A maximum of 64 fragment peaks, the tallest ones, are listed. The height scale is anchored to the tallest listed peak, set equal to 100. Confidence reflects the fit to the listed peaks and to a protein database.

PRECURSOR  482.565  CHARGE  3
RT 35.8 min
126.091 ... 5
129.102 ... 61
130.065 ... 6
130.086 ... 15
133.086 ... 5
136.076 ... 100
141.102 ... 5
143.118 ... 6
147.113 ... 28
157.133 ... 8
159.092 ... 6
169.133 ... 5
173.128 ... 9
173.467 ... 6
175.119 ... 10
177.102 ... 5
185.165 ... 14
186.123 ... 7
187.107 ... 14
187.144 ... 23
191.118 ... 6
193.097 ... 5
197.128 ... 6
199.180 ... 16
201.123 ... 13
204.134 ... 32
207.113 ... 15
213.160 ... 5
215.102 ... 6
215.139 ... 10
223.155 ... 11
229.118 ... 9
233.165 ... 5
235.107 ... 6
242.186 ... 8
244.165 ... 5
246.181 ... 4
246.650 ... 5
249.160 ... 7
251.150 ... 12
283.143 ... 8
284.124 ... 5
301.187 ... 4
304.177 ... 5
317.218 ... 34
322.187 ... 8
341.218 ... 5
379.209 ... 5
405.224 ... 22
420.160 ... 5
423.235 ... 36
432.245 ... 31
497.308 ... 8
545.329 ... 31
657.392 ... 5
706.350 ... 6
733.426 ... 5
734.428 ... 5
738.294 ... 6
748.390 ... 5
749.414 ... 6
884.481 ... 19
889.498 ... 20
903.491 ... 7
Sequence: NWHENGYLDLGK (confidence 99%)
Mods: none
Chemical formula: C65H92N18O20
Share of listed intensity explained: 45%
Backbone bonds with an ion: 6 of 11
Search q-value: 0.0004
Observed mass: 1444.673 Da
Order taken from the database: N1-G6
Ion assignments:
126.091 ... 5 <unknown>
129.102 ... 61 <y1-H2O+>
130.065 ... 6 <unknown>
130.086 ... 15 <y1-NH3+>
133.086 ... 5 <unknown>
136.076 ... 100 <imm(Y)>
141.102 ... 5 <unknown>
143.118 ... 6 <unknown>
147.113 ... 28 <y1+>
157.133 ... 8 <unknown>
159.092 ... 6 <imm(W)>
169.133 ... 5 <unknown>
173.128 ... 9 <unknown>
173.467 ... 6 <unknown>
175.119 ... 10 <unknown>
177.102 ... 5 <unknown>
185.165 ... 14 <unknown>
186.123 ... 7 <y2-H2O+>
187.107 ... 14 <y2-NH3+>
187.144 ... 23 <unknown>
191.118 ... 6 <unknown>
193.097 ... 5 <unknown>
197.128 ... 6 <unknown>
199.180 ... 16 <unknown>
201.123 ... 13 <unknown>
204.134 ... 32 <y2+>
207.113 ... 15 <unknown>
213.160 ... 5 <unknown>
215.102 ... 6 <unknown>
215.139 ... 10 <unknown>
223.155 ... 11 <unknown>
229.118 ... 9 <unknown>
233.165 ... 5 <unknown>
235.107 ... 6 <unknown>
242.186 ... 8 <unknown>
244.165 ... 5 <unknown>
246.181 ... 4 <unknown>
246.650 ... 5 <unknown>
249.160 ... 7 <unknown>
251.150 ... 12 <unknown>
283.143 ... 8 <unknown>
284.124 ... 5 <unknown>
301.187 ... 4 <unknown>
304.177 ... 5 <unknown>
317.218 ... 34 <y3+>
322.187 ... 8 <unknown>
341.218 ... 5 <unknown>
379.209 ... 5 <unknown>
405.224 ... 22 <unknown>
420.160 ... 5 <unknown>
423.235 ... 36 <unknown>
432.245 ... 31 <y4+>
497.308 ... 8 <unknown>
545.329 ... 31 <y5+>
657.392 ... 5 <unknown>
706.350 ... 6 <unknown>
733.426 ... 5 <unknown>
734.428 ... 5 <unknown>
738.294 ... 6 <b6+>
748.390 ... 5 <y7-NH3+>
749.414 ... 6 <unknown>
884.481 ... 19 <unknown>
889.498 ... 20 <unknown>
903.491 ... 7 <unknown>

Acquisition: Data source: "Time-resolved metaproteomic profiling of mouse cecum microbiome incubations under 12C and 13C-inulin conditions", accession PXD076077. Proteins were subjected to digestion with trypsin. The peptide ions were fragmented by HCD; the mass spectrometer was Orbitrap Fusion.